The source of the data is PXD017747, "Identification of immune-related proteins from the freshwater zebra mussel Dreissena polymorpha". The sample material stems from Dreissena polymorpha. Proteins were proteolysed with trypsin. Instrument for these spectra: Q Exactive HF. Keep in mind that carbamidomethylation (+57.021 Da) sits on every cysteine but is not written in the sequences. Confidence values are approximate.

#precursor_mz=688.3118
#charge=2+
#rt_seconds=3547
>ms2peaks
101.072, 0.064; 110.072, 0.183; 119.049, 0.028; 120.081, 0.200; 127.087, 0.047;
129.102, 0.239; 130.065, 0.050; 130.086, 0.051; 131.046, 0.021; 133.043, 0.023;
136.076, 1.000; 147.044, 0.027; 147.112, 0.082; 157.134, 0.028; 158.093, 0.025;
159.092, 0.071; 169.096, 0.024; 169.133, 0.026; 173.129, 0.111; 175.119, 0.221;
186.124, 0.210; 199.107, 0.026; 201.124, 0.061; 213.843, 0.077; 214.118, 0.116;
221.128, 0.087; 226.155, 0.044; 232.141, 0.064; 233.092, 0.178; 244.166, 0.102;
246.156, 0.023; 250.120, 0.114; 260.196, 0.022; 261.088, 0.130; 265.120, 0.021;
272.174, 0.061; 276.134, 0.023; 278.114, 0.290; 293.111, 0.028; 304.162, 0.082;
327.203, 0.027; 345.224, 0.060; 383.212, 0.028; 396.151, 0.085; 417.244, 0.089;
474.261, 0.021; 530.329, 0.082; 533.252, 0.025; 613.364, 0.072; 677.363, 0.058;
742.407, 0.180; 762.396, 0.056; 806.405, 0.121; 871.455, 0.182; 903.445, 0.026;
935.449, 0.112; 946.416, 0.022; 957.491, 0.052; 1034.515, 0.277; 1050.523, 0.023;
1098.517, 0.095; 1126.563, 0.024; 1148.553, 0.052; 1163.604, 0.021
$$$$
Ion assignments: y1 (175.12) | y2 (304.16) | y3 (417.24) | y4 (530.33) | y5 (677.36) | y6 (806.41) | y7 (935.45) | y8 (1098.52) | b2 (278.11) | y1-NH3 (158.09) | y5-CH4SO (613.36) | y6-CH4SO (742.41) | y7-CH4SO (871.46) | y8-CH4SO (1034.52) | y9-CH4SO (1148.55) | b2-NH3 (261.09) | a2 (250.12) | imm. Y (136.08)
Call: YNYEEM(+15.99)LLER
Probability correct: 99%
Runners-up: none close
Mods: oxidation on M6 | Chemical formula: C60H90N14O21S | Explained intensity: 52% | Precursor neutral mass: 1374.609 Da | Residues whose order the peaks leave open: Y1-N2